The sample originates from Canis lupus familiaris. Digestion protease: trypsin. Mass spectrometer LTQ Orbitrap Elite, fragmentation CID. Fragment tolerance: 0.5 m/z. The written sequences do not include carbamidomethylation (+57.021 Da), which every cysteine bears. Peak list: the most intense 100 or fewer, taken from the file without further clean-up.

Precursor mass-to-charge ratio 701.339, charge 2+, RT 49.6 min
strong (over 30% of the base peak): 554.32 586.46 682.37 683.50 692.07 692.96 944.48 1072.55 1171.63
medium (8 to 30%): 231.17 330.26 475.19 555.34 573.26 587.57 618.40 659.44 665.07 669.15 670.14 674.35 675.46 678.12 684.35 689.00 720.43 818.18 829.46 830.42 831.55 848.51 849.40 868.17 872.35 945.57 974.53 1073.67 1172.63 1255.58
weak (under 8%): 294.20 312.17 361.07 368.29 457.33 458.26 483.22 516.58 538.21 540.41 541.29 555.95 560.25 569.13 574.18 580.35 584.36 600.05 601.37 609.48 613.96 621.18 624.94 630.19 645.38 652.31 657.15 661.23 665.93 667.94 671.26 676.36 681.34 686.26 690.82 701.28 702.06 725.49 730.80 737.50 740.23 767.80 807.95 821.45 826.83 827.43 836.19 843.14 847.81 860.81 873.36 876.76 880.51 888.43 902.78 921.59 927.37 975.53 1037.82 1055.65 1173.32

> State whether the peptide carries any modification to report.
No modifications to list.

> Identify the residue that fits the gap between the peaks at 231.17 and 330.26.
With a residue mass of 99.07, valine (V) matches the gap of 99.09.

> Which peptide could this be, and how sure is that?
  TEVQDFQPYFK, very strong, 99%

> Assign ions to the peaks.
b(2) (231.17) | y(2) (294.20) | b(3)-H2O (312.17) | b(3) (330.26) | y(3) (457.33) | b(4) (458.26) | y(4) (554.32) | y(4) isotope (555.34) | b(5) (573.26) | b(5) isotope (574.18) | y(9) 2+ (586.46) | y(5) (682.37) | parent-H2O 2+ (692.07) | b(6) (720.43) | y(6) (829.46) | b(7) (848.51) | b(7) isotope (849.40) | y(7) (944.48) | y(8) (1072.55) | y(8) isotope (1073.67) | y(9) (1171.63) | y(9) isotope (1172.63) | b(10) (1255.58)

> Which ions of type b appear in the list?
b2, b3, b4, b5, b6, b7 and b10.

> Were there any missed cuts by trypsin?
None.

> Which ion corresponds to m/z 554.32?
m/z 554.32: y(4), the last 4 residues (PYFK), charge 1+.